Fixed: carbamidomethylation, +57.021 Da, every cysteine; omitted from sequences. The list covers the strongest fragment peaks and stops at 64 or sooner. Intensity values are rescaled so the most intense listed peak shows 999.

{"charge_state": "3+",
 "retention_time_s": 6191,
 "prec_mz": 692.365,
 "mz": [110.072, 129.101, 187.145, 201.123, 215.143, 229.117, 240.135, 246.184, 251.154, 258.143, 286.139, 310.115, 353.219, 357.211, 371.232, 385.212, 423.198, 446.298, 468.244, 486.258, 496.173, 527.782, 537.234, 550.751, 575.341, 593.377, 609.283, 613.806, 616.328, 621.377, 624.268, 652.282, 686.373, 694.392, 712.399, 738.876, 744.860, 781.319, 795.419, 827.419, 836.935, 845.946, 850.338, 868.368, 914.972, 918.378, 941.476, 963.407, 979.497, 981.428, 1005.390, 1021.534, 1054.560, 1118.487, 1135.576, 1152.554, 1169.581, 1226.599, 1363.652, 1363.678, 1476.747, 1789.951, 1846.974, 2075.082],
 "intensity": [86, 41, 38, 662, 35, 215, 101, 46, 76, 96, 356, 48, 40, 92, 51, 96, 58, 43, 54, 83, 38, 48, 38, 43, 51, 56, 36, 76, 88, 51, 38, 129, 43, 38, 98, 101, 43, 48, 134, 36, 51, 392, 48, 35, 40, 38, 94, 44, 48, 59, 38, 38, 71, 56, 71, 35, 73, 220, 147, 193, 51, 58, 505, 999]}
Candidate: DLGVTILHGDLNDHESLVK
Estimated confidence: 0.99
Modified residues: none
Molecular formula: C90H147N25O31
Theoretical neutral mass: 2074.0695 Da
Explained intensity: 81%
Bonds covered: 15 of 18
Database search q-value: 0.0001
Labelled peaks:
m/z 246.184: y2
m/z 446.298: y4
m/z 575.341: y5
m/z 712.399: y6
m/z 827.419: y7
m/z 941.476: y8
m/z 1054.560: y9
m/z 527.782: y9 2+
m/z 1169.581: y10
m/z 1226.599: y11
m/z 613.806: y11 2+
m/z 1363.652: y12
m/z 1476.747: y13
m/z 738.876: y13 2+
m/z 795.419: y14 2+
m/z 845.946: y15 2+
m/z 1789.951: y16
m/z 1846.974: y17
m/z 229.117: b2
m/z 286.139: b3
m/z 385.212: b4
m/z 486.258: b5
m/z 1021.534: b10
m/z 1363.678: b13
m/z 215.143: y4-NH3 2+
m/z 694.392: y6-H2O
m/z 1152.554: y10-NH3
m/z 836.935: y15-H2O 2+
m/z 914.972: y17-H2O 2+
m/z 468.244: b5-H2O
m/z 616.328: b12-NH3 2+
m/z 201.123: a2
m/z 258.143: a3
m/z 357.211: a4
m/z 2075.082: p
m/z 310.115: int HGD
m/z 371.232: int LGVT
m/z 423.198: int LHGD
m/z 110.072: immonium H

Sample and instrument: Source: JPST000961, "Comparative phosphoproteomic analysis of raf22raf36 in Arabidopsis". The sample under study is from Arabidopsis thaliana. The study examines how the Raf-like kinases Raf36 and Raf22, which act downstream of SnRK2 kinases, shape abscisic acid (ABA) signalling in Arabidopsis. Phosphoproteomes of wild-type and raf22raf36-1 double mutant plants were compared to find proteins phosphorylated downstream of these kinases. Proteins were subjected to digestion with trypsin. Data were collected on TripleTOF 5600.